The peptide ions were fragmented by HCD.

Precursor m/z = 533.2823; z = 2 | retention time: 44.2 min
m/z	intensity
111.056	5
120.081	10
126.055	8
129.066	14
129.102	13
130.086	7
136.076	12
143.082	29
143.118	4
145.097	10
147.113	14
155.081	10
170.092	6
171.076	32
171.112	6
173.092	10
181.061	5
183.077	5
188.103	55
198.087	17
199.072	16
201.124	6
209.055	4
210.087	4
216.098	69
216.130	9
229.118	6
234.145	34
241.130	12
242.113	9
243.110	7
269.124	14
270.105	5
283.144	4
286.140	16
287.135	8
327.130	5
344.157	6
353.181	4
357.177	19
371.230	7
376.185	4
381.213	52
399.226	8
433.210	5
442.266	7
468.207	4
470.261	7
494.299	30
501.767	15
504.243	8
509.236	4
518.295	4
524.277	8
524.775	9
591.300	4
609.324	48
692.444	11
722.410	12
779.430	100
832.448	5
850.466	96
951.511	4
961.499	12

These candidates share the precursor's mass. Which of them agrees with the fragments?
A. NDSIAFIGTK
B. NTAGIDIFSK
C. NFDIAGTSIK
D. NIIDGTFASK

Candidate B, NTAGIDIFSK. Ion types: b and y; matched: 2 for A, 12 for B, 2 for C and 3 for D.

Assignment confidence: 0.99
Peak identities: F immonium = 120.081, int AG = 129.066, y1-18 = 129.102, y1-17 = 130.086, int GI-28 = 143.118, int TA-28 = 145.097, y1 = 147.113, int TA-18 = 155.081, int GI = 171.112, int TA = 173.092, a2 = 188.103, b2-18 = 198.087, b2-17 = 199.072, int ID-28 = 201.124, b2 = 216.098, int ID = 229.118, y2 = 234.145, b3-18 = 269.124, b3-17 = 270.105, int GID = 286.140, b3 = 287.135, b4-17 = 327.130, b4 = 344.157, int AGID = 357.177, int DIF = 376.185, y3 = 381.213, int GIDI = 399.226, y4 = 494.299, p-18(2+) = 524.277, p-17(2+) = 524.775, y5 = 609.324, y6 = 722.410, y7 = 779.430, y8-18 = 832.448, y8 = 850.466, y9 = 951.511